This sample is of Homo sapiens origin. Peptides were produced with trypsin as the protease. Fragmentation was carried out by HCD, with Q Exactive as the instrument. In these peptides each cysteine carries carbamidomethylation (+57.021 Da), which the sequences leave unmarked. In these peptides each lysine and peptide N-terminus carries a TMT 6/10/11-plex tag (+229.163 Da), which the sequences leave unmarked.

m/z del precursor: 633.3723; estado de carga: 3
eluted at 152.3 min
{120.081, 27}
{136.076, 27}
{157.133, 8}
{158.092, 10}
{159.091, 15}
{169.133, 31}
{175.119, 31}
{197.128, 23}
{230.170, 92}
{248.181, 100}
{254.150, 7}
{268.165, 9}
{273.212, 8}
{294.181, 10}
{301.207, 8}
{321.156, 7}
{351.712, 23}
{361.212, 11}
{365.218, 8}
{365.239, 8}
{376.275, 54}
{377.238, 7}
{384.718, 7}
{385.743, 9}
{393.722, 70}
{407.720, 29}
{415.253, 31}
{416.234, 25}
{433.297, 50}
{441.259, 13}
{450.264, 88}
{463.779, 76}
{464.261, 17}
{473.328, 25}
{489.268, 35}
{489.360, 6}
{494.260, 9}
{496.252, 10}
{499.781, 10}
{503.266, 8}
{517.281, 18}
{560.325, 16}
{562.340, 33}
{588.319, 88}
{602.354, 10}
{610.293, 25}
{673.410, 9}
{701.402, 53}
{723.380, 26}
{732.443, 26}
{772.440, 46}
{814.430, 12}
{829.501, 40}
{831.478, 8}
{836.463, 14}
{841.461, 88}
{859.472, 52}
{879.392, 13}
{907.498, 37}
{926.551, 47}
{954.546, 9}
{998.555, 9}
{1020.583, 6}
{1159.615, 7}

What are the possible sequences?
ADTALASIPPVAEGK
Certainty: near certain, 99%

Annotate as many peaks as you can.
169.133 [internal PV-CO], 197.128 [internal PV], 230.170 [tag ion], 268.165 [internal PVA], 273.212 [a1], 294.181 [internal PPV], 301.207 [b1], 365.218 [internal PPVA], 376.275 [y1], 415.253 [y6 2+], 416.234 [b2], 433.297 [y2], 463.779 [y7 2+], 494.260 [internal PPVAE], 517.281 [b3], 560.325 [a4], 562.340 [y3], 588.319 [b4], 673.410 [a5], 701.402 [b5], 732.443 [y5], 772.440 [b6], 829.501 [y6], 831.478 [a7], 841.461 [b7-H2O], 859.472 [b7], 926.551 [y7], 954.546 [b8-H2O]

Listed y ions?
y1, y2, y3, y5, y6 and y7.